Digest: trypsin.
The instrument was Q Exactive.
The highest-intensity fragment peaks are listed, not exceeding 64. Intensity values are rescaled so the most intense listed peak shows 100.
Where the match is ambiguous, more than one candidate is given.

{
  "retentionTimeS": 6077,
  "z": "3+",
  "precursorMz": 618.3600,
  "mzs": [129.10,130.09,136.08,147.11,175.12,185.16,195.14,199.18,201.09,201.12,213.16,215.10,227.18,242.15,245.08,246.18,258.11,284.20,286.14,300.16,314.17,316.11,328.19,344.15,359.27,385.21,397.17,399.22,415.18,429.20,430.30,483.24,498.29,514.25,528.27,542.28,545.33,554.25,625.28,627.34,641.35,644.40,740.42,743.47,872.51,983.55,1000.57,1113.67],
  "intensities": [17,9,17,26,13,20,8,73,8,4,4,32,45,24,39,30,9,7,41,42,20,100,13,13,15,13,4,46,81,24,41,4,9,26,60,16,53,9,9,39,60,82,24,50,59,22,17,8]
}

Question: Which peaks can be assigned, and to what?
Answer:
  147.11 y1 +K
  246.18 y2 +V
  359.27 y3 +L
  430.30 y4 +A
  545.33 y5 +D
  644.40 y6 +V
  743.47 y7 +V
  872.51 y8 +E
  1000.57 y9 +Q
  1113.67 y10 +L
  227.18 b2 +LL
  641.35 b6
  740.42 b7 +V
  129.10 y1-H2O
  130.09 y1-NH3
  983.55 y9-NH3
  199.18 a2
  185.16 int(LV-CO)
  201.09 int(EA)
  213.16 int(LV)
  215.10 int(VD)
  242.15 int(LQ)
  245.08 int(DE)
  258.11 int(QE)
  284.20 int(AVL)
  286.14 int(VDA)
  300.16 int(EAV)
  314.17 int(VVD)
  316.11 int(DEA)
  328.19 int(LVD)
  344.15 int(VDE)
  385.21 int(VVDA)
  399.22 int(VDAL)
  415.18 int(VDEA)

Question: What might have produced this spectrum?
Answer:
1) LLVDEAVLQEVVDALVK [99%]

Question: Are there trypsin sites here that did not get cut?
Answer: Missed sites: 0.

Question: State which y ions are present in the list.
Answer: y1, y2, y3, y4, y5, y6, y7, y8, y9 and y10.

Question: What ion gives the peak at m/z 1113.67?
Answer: m/z 1113.67 = y10; the last 10 residues (LQEVVDALVK), charge 1+.